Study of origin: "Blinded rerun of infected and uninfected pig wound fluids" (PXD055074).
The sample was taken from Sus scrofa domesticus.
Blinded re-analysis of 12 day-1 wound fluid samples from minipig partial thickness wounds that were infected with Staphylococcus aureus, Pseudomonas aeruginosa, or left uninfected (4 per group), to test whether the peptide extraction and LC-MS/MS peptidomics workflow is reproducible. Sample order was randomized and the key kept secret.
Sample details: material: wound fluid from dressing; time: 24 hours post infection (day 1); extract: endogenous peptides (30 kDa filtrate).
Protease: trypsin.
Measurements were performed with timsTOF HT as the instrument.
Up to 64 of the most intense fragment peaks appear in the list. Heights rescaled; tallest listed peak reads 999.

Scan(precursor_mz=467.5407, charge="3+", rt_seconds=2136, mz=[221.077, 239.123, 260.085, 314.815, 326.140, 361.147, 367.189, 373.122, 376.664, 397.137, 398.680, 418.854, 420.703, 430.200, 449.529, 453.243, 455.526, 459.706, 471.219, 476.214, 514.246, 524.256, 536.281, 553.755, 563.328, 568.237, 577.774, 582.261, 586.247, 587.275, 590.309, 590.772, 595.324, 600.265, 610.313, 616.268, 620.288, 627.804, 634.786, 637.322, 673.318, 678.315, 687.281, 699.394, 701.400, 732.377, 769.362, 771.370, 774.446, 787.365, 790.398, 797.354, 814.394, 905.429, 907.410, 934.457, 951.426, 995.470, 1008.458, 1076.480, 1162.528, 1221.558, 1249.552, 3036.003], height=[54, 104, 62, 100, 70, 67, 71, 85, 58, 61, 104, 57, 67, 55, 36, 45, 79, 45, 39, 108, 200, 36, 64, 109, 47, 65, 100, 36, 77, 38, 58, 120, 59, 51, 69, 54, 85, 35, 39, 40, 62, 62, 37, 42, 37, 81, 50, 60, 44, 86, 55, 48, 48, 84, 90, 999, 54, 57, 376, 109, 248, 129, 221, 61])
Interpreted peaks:
| m/z | ion |
|---|---|
| 221.077 | y2 +SD |
| 586.247 | y7 |
| 678.315 | b6 |
| 590.772 | b12(2+) |
| 260.085 | y3-H2O |
| 568.237 | y7-H2O |
| 797.354 | b7-H2O |
| 951.426 | b9-H2O |
| 476.214 | b9-H2O(2+) |
| 1008.458 | b10-H2O |
| 553.755 | b11-NH3(2+) |
| 1162.528 | b12-H2O |
| 582.261 | b12-NH3(2+) |
| 1249.552 | b13-H2O |
Possible identities:
1) EFDGKTHPGGPGSD 60%
Measured neutral mass: 1399.600 Da